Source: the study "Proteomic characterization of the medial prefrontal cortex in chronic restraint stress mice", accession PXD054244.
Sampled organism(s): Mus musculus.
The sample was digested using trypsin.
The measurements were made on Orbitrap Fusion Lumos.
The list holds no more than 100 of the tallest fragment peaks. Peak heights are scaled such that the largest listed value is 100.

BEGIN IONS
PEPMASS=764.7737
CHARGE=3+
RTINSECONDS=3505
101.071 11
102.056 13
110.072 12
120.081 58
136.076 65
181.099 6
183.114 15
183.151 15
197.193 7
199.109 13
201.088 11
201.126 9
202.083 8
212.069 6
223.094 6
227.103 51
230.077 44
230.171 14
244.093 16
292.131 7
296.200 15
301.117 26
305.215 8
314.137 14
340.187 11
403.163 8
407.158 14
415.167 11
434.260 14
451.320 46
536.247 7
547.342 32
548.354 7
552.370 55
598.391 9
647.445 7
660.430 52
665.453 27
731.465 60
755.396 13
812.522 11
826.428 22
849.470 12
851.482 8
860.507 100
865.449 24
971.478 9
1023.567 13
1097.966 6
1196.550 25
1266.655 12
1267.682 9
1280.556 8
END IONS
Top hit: [+304.2071]-ELLAEYQDLTFLTK[+304.2071] (near certain, 99%)
PTMs: a TMTpro tag on the N-terminus and a TMTpro tag on K14 | Molecular formula: C94[13C]14H172N18[15N]4O31 | Mass error: +3.6 ppm | Explained intensity: 58% | Cleavages seen: 11 of 13 | Source protein: Calcium and integrin-binding protein 1 (Cib1, Q9Z0F4) | Organism: Mus musculus | Stretches of unproven order: Q7-D8, L9-T10
Peak labels: y1 = 451.32; y2 = 552.37; y3 = 665.45; y4 = 812.52; b1 = 434.26; b2 = 547.34; b3 = 660.43; b4 = 731.47; b5 = 860.51; b6 = 1023.57; b8 = 1266.66; y3-H2O = 647.45; internal-AE = 201.09; internal-QD = 244.09; internal-YQ = 292.13; internal-YQD = 407.16; Imm-Q = 101.07; Imm-E = 102.06; Imm-F = 120.08; Imm-Y = 136.08; intact tag = 305.22